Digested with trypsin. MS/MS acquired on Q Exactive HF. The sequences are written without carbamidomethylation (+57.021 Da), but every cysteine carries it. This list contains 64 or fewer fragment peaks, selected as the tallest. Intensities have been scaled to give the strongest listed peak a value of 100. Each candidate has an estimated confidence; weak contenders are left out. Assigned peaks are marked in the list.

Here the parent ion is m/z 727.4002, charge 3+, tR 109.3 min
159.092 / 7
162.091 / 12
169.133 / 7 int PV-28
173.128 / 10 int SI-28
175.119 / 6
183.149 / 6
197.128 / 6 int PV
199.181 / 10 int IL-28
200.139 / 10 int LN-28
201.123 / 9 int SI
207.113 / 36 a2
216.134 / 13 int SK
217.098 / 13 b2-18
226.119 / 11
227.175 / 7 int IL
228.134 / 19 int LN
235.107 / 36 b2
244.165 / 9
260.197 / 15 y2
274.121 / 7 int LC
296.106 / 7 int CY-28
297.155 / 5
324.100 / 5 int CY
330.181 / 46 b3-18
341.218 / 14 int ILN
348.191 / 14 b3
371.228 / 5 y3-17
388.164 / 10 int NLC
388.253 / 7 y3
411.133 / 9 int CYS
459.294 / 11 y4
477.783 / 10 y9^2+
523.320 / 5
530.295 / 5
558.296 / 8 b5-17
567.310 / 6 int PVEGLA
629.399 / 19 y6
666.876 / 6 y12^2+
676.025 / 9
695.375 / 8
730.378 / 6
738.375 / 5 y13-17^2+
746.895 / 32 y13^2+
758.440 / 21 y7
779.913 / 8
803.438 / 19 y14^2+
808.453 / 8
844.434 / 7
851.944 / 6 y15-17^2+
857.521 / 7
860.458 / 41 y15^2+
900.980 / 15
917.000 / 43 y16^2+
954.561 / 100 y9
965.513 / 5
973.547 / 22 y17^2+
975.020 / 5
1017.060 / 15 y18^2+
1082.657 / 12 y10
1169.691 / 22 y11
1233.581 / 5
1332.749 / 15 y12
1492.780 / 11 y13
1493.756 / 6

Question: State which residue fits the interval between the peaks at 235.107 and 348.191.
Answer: Observed difference: 113.084. Matching residue: leucine or isoleucine (L/I). Residue mass: 113.084.

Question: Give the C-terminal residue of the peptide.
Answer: K = lysine.

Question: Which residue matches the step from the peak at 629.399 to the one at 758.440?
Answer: Observed 129.041, residue mass 129.043, matched to glutamate (E).

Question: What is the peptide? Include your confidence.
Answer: FSILNLCYSKPVEGLAQIK
Estimated confidence: firm

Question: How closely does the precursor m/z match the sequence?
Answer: A theoretical m/z of 727.3976 puts the error at +3.5 ppm.

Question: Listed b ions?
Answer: b2 and b3.